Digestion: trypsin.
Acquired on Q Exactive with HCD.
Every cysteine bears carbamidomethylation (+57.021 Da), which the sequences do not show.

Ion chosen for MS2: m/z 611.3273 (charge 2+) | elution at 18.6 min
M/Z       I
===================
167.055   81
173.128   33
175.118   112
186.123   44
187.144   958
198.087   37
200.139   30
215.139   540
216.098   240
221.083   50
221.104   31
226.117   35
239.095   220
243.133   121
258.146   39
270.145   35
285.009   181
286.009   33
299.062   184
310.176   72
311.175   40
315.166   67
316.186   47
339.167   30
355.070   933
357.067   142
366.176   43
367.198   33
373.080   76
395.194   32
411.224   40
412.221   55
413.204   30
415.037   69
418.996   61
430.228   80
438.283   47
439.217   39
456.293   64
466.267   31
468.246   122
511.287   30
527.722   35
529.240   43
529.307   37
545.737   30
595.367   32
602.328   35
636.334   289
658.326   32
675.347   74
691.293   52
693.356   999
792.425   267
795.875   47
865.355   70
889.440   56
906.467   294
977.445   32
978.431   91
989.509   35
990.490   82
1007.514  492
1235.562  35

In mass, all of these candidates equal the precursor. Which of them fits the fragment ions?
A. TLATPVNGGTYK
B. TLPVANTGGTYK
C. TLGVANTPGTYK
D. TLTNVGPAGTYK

Selected: D, TLTNVGPAGTYK. b and y ions that find a matching peak: 5 for A, 5 for B, 5 for C and 11 for D.

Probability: 0.99
Annotation:
310.176	y2
411.224	y3
468.246	y4
636.334	y6
693.356	y7
792.425	y8
906.467	y9
1007.514	y10
215.139	b2
316.186	b3
430.228	b4
675.347	y7-18
889.440	y9-17
989.509	y10-18
990.490	y10-17
412.221	b4-18
413.204	b4-17
511.287	b5-18
187.144	a2
602.328	prec-18^2
198.087	TN-18 internal
216.098	TN internal
226.117	GPA internal
315.166	TNV internal